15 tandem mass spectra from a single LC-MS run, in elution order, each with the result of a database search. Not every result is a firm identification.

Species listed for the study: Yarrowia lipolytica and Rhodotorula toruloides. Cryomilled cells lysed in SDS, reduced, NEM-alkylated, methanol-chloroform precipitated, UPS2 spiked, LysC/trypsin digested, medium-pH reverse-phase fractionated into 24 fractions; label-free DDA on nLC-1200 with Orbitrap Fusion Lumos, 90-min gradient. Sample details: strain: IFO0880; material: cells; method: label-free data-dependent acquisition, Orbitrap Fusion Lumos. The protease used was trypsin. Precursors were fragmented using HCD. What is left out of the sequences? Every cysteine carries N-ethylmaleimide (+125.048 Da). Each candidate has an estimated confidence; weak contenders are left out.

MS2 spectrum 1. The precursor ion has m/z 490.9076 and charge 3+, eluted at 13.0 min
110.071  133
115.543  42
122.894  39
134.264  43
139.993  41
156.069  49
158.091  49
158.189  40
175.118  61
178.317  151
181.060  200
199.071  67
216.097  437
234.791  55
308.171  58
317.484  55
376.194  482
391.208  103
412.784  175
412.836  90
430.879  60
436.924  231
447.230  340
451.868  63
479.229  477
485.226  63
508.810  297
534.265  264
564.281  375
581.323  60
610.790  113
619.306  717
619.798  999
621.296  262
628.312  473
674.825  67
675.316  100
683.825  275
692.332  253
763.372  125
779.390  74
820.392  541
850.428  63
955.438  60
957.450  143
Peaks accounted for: y_1+ 175.118, y_4+ 376.194, y_5+ 447.230, y_6+ 534.265, y_7+ 621.296, y_8+ 692.332, y_9+ 763.372, y_10+ 820.392, y_11+ 957.450, y_11++ 479.229, y_13++ 564.281, y_14++ 628.312, b_2+ 216.097, y_1-NH3+ 158.091, y_14-H2O++ 619.306, y_14-NH3++ 619.798, y_15-NH3++ 683.825, b_2-NH3+ 199.071, parent-NH3+++ 485.226, int GLH 308.171, imm(H) 110.071
Candidate: SQQGLHGAASSAGGSR (confident, 99%)
Calculated monoisotopic mass: 1469.6971 Da

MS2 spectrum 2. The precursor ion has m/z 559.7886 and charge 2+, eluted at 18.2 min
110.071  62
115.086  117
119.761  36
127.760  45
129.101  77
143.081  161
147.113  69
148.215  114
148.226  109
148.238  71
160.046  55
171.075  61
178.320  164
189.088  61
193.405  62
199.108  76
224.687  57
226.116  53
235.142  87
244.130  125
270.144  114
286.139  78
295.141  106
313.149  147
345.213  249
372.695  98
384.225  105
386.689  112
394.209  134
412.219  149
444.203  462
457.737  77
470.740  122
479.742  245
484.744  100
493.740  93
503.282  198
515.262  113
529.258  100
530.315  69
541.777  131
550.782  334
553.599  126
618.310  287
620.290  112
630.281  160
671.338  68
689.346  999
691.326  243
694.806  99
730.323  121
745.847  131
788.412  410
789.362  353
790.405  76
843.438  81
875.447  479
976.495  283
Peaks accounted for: y_1+ 147.113, y_3+ 345.213, y_5+ 503.282, y_6+ 618.310, y_7+ 689.346, y_8+ 788.412, y_9+ 875.447, y_10+ 976.495, b_2+ 143.081, b_3+ 244.130, y_1-H2O+ 129.101, y_7-H2O+ 671.338, y_10-H2O++ 479.742, y_11-H2O++ 515.262, b_3-H2O+ 226.116, b_4-H2O+ 313.149, b_5-H2O+ 412.219, a_2+ 115.086, parent-H2O++ 550.782, int TS-H2O 171.075, int TS 189.088, int TP 199.108, int VAD 286.139
Candidate: AATSVADGTPTK (confident, 99%)
Calculated monoisotopic mass: 1117.5615 Da
Protein match: FGENESH: predicted gene_8.76 protein (FGENESH: predicted gene_8.76, A0A0K3CIQ4)

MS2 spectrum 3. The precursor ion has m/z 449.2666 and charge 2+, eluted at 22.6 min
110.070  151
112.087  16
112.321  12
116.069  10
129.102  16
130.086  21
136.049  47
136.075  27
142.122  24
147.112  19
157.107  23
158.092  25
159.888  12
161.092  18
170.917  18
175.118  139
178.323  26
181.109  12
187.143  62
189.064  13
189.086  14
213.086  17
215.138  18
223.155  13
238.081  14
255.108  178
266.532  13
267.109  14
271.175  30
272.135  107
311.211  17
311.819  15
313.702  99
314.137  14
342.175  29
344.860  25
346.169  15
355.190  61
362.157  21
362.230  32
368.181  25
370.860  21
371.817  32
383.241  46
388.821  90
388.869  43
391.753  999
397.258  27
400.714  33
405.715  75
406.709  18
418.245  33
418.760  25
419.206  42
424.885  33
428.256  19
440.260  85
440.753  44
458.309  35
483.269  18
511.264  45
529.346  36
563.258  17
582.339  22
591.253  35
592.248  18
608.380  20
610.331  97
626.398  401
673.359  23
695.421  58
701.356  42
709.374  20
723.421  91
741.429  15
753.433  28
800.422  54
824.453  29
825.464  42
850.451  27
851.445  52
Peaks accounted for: y_1+ 175.118, y_4+ 458.309, y_5+ 529.346, y_6+ 626.398, y_6++ 313.702, y_7++ 391.753, b_2+ 272.135, b_5+ 511.264, b_6+ 610.331, b_7+ 723.421, y_1-H2O+ 157.107, y_1-NH3+ 158.092, y_2-NH3+ 271.175, y_7-NH3++ 383.241, b_2-NH3+ 255.108, a_5+ 483.269, a_6+ 582.339, a_7+ 695.421, parent-H2O++ 440.260, parent-NH3++ 440.753, imm(R-NH3) 112.087
Candidate: DRPAAVLR (confident, 98%)
Calculated monoisotopic mass: 896.5192 Da

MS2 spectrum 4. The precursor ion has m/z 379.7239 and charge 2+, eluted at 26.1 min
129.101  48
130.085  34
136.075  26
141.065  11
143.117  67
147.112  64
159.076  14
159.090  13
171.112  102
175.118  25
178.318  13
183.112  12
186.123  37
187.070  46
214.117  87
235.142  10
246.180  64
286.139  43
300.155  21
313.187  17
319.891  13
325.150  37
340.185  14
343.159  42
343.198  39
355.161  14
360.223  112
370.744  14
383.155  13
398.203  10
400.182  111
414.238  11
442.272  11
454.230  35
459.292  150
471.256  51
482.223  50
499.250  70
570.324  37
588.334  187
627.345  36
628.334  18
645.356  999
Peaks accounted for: y_1+ 147.112, y_2+ 246.180, y_3+ 360.223, y_4+ 459.292, y_5+ 588.334, y_6+ 645.356, b_2+ 171.112, b_3+ 300.155, y_1-H2O+ 129.101, y_1-NH3+ 130.085, y_3-NH3+ 343.198, y_5-H2O+ 570.324, y_6-H2O+ 627.345, y_6-NH3+ 628.334, a_2+ 143.117, int GE-CO 159.076, int VN-CO 186.123, int GE 187.070, int VN 214.117, int GEV 286.139, int VNV 313.187, int EVN-H2O 325.150, int EVN 343.159, int GEVN 400.182
Candidate: LGEVNVK (fairly confident, 95%)
Calculated monoisotopic mass: 757.4334 Da

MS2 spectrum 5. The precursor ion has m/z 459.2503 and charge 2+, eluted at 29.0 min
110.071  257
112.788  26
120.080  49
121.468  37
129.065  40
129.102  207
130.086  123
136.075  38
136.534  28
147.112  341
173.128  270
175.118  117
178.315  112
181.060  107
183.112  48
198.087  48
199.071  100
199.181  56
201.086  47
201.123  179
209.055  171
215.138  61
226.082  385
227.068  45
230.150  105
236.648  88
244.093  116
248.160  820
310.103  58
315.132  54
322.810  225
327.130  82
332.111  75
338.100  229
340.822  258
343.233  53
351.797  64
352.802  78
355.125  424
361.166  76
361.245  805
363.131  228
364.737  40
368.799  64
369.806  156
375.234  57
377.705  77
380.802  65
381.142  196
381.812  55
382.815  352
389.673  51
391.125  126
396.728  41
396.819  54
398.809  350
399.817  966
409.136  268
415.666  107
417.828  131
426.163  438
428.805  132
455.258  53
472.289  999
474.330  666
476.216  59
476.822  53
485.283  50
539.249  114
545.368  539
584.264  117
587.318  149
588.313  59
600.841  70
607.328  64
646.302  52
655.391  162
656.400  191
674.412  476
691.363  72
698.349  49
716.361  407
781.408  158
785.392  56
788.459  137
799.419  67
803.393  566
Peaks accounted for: y_1+ 147.112, y_2+ 248.160, y_3+ 361.245, y_4+ 474.330, y_5+ 545.368, y_6+ 674.412, y_7+ 788.459, b_2+ 244.093, y_1-H2O+ 129.102, y_1-NH3+ 130.086, y_2-H2O+ 230.150, y_3-H2O+ 343.233, y_6-H2O+ 656.400, b_2-H2O+ 226.082, b_2-NH3+ 227.068, b_3-H2O+ 355.125, b_4-H2O+ 426.163, b_5-H2O+ 539.249, int NEA 315.132
Candidate: ENEALLTK (confident, 99%)
Calculated monoisotopic mass: 916.4866 Da

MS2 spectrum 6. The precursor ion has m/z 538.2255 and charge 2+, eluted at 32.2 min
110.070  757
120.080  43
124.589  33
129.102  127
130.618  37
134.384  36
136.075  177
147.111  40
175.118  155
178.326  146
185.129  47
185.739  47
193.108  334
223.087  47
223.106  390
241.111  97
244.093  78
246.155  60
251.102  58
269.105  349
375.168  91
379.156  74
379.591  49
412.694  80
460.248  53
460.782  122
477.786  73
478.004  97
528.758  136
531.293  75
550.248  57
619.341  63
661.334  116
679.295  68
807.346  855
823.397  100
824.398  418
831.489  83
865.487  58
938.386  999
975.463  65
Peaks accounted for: y_1+ 175.118, y_3+ 550.248, y_4+ 679.295, y_5+ 807.346, y_6+ 938.386, b_2+ 269.105, b_3-H2O+ 379.156, a_2+ 241.111, imm(H) 110.070, imm(F) 120.080
Candidate: HMQECFR (fairly confident, 90%)
Calculated monoisotopic mass: 1074.4375 Da

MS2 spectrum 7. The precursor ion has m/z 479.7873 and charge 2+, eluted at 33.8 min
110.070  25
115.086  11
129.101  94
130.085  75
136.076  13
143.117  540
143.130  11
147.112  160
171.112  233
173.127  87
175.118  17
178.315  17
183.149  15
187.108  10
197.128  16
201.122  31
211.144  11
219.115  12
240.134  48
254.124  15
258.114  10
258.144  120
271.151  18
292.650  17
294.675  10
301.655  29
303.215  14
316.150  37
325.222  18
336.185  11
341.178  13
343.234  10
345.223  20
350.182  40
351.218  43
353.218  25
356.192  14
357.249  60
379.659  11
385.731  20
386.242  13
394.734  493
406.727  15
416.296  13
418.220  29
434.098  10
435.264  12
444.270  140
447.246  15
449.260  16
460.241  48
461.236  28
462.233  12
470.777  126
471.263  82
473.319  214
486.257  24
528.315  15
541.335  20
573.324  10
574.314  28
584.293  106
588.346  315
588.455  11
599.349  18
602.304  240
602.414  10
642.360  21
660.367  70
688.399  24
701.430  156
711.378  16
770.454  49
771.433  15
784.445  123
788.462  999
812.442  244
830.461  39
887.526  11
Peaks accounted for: y_1+ 147.112, y_2+ 303.215, y_3+ 416.296, y_4+ 473.319, y_5+ 588.346, y_5++ 294.675, y_6+ 701.430, y_6++ 351.218, y_7+ 788.462, y_7++ 394.734, y_8+ 887.526, y_8++ 444.270, b_2+ 171.112, b_3+ 258.144, b_5+ 486.257, b_8++ 406.727, y_1-H2O+ 129.101, y_1-NH3+ 130.085, y_7-H2O+ 770.454, y_7-NH3+ 771.433, y_7-H2O++ 385.731, y_8-H2O++ 435.264, b_3-H2O+ 240.134, b_4-H2O+ 353.218, a_2+ 143.117, parent-H2O++ 470.777, int SL-CO 173.127, int VS 187.108, int SL 201.122, int SLD 316.150
Candidate: AVSLDGLRK (confident, 98%)
Calculated monoisotopic mass: 957.5607 Da

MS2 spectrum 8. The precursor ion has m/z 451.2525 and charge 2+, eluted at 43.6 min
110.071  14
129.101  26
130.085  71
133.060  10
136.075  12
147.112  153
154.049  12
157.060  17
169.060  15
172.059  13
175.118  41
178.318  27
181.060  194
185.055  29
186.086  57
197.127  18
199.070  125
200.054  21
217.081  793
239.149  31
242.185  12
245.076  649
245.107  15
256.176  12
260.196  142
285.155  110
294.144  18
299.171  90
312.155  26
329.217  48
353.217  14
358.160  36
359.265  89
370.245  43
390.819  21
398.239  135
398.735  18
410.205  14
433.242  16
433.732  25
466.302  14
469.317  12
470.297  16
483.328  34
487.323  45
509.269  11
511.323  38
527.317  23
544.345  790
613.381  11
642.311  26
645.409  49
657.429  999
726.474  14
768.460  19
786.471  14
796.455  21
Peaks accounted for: y_1+ 147.112, y_2+ 260.196, y_3+ 359.265, y_4+ 487.323, y_5+ 544.345, y_6+ 657.429, y_6++ 329.217, y_7+ 786.471, b_2+ 245.076, b_3+ 358.160, b_6+ 642.311, y_1-H2O+ 129.101, y_1-NH3+ 130.085, y_2-H2O+ 242.185, y_4-NH3+ 470.297, y_5-NH3+ 527.317, y_7-H2O+ 768.460, a_2+ 217.081, int GQ 186.086, int GQV 285.155, int LGQ 299.171, int LGQV 398.239
Candidate: DELGQVIK (confident, 99%)
Calculated monoisotopic mass: 900.4916 Da

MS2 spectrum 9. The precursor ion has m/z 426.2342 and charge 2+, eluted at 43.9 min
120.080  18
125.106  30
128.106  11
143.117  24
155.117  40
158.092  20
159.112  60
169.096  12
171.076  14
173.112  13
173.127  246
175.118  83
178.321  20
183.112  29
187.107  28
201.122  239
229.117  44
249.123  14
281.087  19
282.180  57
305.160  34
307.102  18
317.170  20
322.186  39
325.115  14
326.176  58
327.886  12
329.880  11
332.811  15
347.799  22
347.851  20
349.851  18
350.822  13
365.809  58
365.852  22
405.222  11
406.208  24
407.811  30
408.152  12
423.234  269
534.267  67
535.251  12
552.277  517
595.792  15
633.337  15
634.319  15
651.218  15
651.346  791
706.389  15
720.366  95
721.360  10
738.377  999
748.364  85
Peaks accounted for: y_1+ 175.118, y_2+ 322.186, y_3+ 423.234, y_4+ 552.277, y_5+ 651.346, y_5++ 326.176, y_6+ 738.377, b_2+ 201.122, y_1-NH3+ 158.092, y_2-NH3+ 305.160, y_3-H2O+ 405.222, y_3-NH3+ 406.208, y_4-H2O+ 534.267, y_4-NH3+ 535.251, y_5-H2O+ 633.337, y_5-NH3+ 634.319, y_5-H2O++ 317.170, y_6-H2O+ 720.366, b_2-H2O+ 183.112, b_3-H2O+ 282.180, a_2+ 173.127, int SV-CO 159.112, int SV-H2O 169.096, int SV 187.107, int VE 229.117, int TF 249.123, imm(F) 120.080
Candidate: LSVETFR (confident, 98%)
Calculated monoisotopic mass: 850.4549 Da

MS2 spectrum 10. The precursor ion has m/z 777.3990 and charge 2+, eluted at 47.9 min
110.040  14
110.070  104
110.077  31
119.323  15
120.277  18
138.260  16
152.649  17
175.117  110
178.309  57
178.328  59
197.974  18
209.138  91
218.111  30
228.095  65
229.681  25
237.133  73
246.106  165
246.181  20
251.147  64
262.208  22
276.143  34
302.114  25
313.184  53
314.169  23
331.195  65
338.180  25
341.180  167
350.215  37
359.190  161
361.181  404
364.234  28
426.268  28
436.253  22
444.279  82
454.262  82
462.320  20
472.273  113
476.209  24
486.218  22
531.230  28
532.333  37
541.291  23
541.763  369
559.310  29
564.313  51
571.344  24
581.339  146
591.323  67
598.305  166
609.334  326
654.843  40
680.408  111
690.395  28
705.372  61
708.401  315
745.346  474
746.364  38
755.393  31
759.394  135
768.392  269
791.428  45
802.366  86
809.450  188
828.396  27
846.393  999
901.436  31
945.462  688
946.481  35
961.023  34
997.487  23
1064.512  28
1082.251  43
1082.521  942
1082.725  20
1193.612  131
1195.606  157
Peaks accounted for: no ion series assigned
Candidate: none found

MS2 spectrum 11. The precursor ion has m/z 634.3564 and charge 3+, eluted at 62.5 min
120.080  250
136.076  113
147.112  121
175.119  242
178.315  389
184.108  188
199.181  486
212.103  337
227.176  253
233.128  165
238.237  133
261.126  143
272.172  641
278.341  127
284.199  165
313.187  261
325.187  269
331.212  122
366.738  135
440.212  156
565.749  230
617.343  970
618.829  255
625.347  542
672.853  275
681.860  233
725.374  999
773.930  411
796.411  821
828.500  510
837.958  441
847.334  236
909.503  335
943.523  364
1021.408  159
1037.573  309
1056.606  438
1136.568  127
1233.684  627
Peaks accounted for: y_1+ 175.119, y_7+ 725.374, y_8+ 796.411, y_9+ 909.503, y_10+ 1037.573, y_12+ 1233.684, y_12++ 617.343, y_13++ 681.860, y_15++ 773.930, y_17++ 837.958, b_2+ 227.176, b_3+ 284.199, y_13-H2O++ 672.853, a_2+ 199.181, int QIA 313.187, int PVQ 325.187
Candidate: LLGAALEPVQIAPGHTASR (confident, 98%)
Calculated monoisotopic mass: 1900.0530 Da

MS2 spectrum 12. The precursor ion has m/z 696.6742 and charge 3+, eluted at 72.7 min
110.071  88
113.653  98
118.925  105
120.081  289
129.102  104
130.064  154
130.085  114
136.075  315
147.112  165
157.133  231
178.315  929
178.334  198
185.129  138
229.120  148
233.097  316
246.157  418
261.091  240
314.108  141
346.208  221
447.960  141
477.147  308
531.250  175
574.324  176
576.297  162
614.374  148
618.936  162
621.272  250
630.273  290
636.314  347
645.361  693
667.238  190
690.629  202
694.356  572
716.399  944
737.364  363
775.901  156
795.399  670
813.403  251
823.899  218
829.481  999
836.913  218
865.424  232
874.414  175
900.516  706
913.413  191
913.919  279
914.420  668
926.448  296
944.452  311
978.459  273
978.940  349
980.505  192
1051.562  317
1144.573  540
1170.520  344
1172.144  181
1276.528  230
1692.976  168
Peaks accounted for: y_1+ 147.112, y_4+ 346.208, y_6+ 574.324, y_7+ 645.361, y_8+ 716.399, y_9+ 829.481, y_10+ 900.516, b_7+ 813.403, b_10++ 630.273, y_1-H2O+ 129.102, y_1-NH3+ 130.085, y_5-H2O++ 229.120, b_6-H2O+ 694.356, b_7-H2O+ 795.399, b_10-H2O++ 621.272, int TM[Oxidation]C 477.147
Candidate: EPSRLETM[Oxidation]CALAAVEGAAK (fairly confident, 90%)
Calculated monoisotopic mass: 2087.0027 Da

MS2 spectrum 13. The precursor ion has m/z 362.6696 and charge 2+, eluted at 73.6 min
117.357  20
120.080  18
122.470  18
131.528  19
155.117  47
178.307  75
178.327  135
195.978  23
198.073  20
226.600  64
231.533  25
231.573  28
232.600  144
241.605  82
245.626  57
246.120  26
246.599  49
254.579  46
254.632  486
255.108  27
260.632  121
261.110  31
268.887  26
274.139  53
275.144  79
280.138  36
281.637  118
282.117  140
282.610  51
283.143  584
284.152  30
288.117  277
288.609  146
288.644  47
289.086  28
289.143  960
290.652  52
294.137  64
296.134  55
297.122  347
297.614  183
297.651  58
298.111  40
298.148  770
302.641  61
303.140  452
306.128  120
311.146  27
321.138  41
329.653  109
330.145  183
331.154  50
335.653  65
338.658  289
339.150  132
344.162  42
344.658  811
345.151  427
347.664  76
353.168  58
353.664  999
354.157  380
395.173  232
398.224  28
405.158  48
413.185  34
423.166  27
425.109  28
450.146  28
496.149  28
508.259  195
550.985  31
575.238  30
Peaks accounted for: no ion series assigned
Candidate: unidentified

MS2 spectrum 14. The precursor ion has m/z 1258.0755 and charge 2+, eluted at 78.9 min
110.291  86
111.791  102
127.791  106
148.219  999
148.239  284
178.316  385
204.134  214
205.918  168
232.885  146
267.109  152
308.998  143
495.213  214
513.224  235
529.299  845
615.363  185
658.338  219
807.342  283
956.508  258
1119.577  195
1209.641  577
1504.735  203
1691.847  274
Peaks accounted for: y_2+ 204.134, y_5+ 529.299, y_6+ 658.338, y_9+ 956.508, y_10+ 1119.577, y_13+ 1504.735, b_6-H2O+ 513.224, b_8-H2O+ 807.342
Candidate: EGSGSLMYWEQQYAQVEPLDGK (fairly confident, 90%)
Calculated monoisotopic mass: 2514.1373 Da

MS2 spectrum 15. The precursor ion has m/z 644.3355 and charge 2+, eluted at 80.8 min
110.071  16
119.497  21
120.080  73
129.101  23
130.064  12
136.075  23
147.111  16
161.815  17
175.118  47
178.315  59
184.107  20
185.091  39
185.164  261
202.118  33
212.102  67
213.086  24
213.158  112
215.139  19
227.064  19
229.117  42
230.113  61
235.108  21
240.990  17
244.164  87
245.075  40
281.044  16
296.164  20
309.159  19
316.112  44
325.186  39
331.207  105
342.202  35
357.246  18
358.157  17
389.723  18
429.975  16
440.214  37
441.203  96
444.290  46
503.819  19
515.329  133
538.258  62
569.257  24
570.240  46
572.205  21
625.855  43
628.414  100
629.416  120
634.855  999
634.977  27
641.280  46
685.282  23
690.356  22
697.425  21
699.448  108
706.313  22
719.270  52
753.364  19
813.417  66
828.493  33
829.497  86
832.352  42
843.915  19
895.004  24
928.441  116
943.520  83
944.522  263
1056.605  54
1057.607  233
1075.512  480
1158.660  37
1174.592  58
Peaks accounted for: y_1+ 147.111, y_2+ 244.164, y_3+ 357.246, y_6+ 813.417, y_7+ 928.441, y_8+ 1075.512, y_8++ 538.258, y_9+ 1174.592, b_2+ 213.158, y_1-H2O+ 129.101, a_2+ 185.164, int VEI 342.202, imm(F) 120.080
Candidate: LVFDCVEIPK (fairly confident, 95%)
Calculated monoisotopic mass: 1286.6581 Da
Protein match: FGENESH: predicted gene_4.53 protein (FGENESH: predicted gene_4.53, A0A0K3CGV7)
Likely co-fragmented peptide: QTIDEAIALGVR [z=2] - y_1+ 175.118, b_2+ 230.113, y_3+ 331.207, y_4+ 444.290, y_5+ 515.329, y_6+ 628.414, y_7+ 699.448, y_8+ 828.493, y_9+ 943.520, y_10+ 1056.605